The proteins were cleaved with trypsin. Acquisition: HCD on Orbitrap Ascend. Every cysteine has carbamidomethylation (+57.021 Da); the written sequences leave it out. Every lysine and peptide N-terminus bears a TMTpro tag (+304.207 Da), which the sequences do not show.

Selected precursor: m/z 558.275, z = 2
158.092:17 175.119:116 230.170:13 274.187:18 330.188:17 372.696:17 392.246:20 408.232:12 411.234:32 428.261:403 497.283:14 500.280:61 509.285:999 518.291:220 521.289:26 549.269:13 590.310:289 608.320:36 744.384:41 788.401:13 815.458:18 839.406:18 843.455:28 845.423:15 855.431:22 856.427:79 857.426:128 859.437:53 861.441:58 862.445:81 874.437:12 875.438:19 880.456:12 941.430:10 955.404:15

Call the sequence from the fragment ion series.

Since the precursor at m/z 558.275 has charge 2+, its neutral mass is 1114.535 Da.

The y ladder begins at 19.018 (water plus a proton) and is read from the C-terminus:
y1 175.119: +156.101 = R
y2 274.187: +99.068 = V
y4 428.261: +154.074 = possibly G + P
Taking the last y ion from MH+ leaves 687.28 = an unassigned stretch

Start at 1.007 (a proton) and follow the b series from the N-terminus:
b1 392.246: +391.239 = S with the terminal +304.21
b2 521.289: +129.043 = E
b? 941.430: +420.141 = an unassigned stretch
The gap from the last b ion to the whole peptide (MH+, less water) is 156.10, which corresponds to R

b 521.289 plus y 428.261 differs from the neutral mass plus two protons by 167.00 = S(+79.97)

From these steps alone: SES(ph){154.074}VR.

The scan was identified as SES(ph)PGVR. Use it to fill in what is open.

PG accounts for the 154.074 gap (calc. 154.074).
Total: 1114.534 Da calculated, 1114.535 Da from the precursor.

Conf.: 99%
Fragment matches: y1+ at 175.119, y2+ at 274.187, y4+ at 428.261, b1+ at 392.246, b2+ at 521.289, b6+ at 941.430, y1-NH3+ at 158.092, y4-NH3+ at 411.234, y5-H3PO4+ at 497.283, b3-H3PO4+ at 590.310, b5-H3PO4+ at 744.384, b6-H3PO4+ at 843.455, p-H3PO4++ at 509.285, p-H2O++ at 549.269